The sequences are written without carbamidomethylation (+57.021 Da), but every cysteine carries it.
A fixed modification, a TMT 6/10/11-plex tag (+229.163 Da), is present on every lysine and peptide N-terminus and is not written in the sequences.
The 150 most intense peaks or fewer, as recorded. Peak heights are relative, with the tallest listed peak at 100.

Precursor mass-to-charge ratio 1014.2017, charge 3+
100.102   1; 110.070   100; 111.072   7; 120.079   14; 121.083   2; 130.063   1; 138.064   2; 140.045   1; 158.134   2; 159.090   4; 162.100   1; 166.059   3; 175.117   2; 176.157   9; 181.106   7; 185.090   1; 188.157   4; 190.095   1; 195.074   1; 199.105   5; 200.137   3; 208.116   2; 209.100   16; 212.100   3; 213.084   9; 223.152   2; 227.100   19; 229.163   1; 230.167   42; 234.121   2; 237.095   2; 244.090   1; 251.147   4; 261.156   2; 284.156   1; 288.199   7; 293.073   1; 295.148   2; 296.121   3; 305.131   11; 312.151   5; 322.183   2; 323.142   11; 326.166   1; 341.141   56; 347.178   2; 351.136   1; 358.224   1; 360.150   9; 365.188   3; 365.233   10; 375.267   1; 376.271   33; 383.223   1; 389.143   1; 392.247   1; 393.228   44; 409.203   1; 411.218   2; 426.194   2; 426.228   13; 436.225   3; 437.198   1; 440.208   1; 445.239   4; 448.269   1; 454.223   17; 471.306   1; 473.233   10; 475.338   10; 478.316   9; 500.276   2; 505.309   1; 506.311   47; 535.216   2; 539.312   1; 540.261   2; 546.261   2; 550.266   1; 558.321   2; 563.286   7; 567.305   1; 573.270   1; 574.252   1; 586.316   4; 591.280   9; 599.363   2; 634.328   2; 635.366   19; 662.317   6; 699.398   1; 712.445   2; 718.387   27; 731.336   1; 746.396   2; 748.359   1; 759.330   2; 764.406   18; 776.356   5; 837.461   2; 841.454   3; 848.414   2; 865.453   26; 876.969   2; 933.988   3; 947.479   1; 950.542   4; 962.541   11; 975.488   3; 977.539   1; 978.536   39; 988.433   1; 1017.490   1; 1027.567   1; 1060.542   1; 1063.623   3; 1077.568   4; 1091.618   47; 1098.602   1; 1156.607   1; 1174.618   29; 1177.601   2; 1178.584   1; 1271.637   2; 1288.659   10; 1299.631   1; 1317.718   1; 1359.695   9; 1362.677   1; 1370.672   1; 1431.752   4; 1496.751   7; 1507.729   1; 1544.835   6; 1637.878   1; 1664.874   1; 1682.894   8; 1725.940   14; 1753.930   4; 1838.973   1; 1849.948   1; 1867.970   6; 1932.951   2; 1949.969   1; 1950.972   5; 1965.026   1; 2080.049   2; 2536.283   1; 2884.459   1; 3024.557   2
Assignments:
| m/z | ion |
|---|---|
| 110.070 | imm. H |
| 341.141 | internal PEN |
| 1091.618 | b7 |
| 506.311 | b2 |
| 393.228 | b1 |
| 230.167 | whole tag |
| 978.536 | b6 |
| 376.271 | y1 |
| 1174.618 | y8 |
| 718.387 | b4 |
| 865.453 | b5 |
| 227.100 | internal PE |
| 635.366 | y3 |
| 764.406 | y4 |
| 454.223 | internal IPEN |
| 209.100 | internal HA |
| 120.079 | imm. F |
| 962.541 | y6 |
| 323.142 | internal HAN |
| 475.338 | y2 |
| 1288.659 | y9 |
| 365.233 | a1 |
| 473.233 | internal LPDF |
| 591.280 | internal PENIH |
| 1359.695 | y10 |
| 360.150 | internal PDF |
| 478.316 | a2 |
| 213.084 | internal PD |
| 1496.751 | y11 |
| 111.072 | imm. H isotope |
| 181.106 | internal HA-CO |
| 662.317 | internal PENIHA |
| 1544.835 | b11 |
| 199.105 | internal PE-CO |
| 312.151 | internal PDV |
| 586.316 | internal PDFLI |
| 950.542 | a6 |
| 1077.568 | y7 |
| 251.147 | internal IH |
| 1431.752 | b10 |
| 841.454 | b12^2+ |
| 1063.623 | a7 |
| 436.225 | internal NIHA |
| 933.988 | b14^2+ |
| 365.188 | internal NIH |
| 975.488 | y15^2+ |
| 212.100 | internal NP |
| 746.396 | y4-H2O |
| 322.183 | internal IHA |
| 1271.637 | y9-NH3 |
| 837.461 | a5 |
| 876.969 | b13^2+ |
| 426.194 | internal NPDV |
| 411.218 | internal PDVV |
| 261.156 | internal FL |
| 540.261 | internal PDVVE |
| 1932.951 | y15-NH3 |
| 223.152 | internal IH-CO |
| 121.083 | imm. F isotope |
| 1949.969 | y15 |
| 244.090 | internal EN |
| 389.143 | internal VEC |
| 1317.718 | b9 |
| 1060.542 | y7-NH3 |
| 1156.607 | y8-H2O |
| 1664.874 | b12-NH3 |
| 185.090 | internal PD-CO |
| 326.166 | internal LPD |
| 1849.948 | b14-NH3 |
Best hit: YLPDFLIPENIHANPDVVECVK, 99%
Precursor error: -10.3 ppm | Explained intensity: 81% | Bond coverage: 18 of 21 | From protein: Glycerol-3-phosphate dehydrogenase [NAD(+)] (NEMVEDRAFT_v1g211642, A7SFV6) | Position in protein: 67-88 | Order not fixed by the main ion series: P3-D4, P8-E9

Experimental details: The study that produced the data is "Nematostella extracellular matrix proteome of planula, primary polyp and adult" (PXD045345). The material is from Nematostella vectensis. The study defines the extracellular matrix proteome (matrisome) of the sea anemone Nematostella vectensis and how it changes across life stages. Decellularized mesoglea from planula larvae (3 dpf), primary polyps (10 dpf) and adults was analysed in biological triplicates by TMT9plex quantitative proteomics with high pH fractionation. Experimental condition: material: decellularized mesoglea (extracellular matrix). The protease here was trypsin. Run on Q Exactive.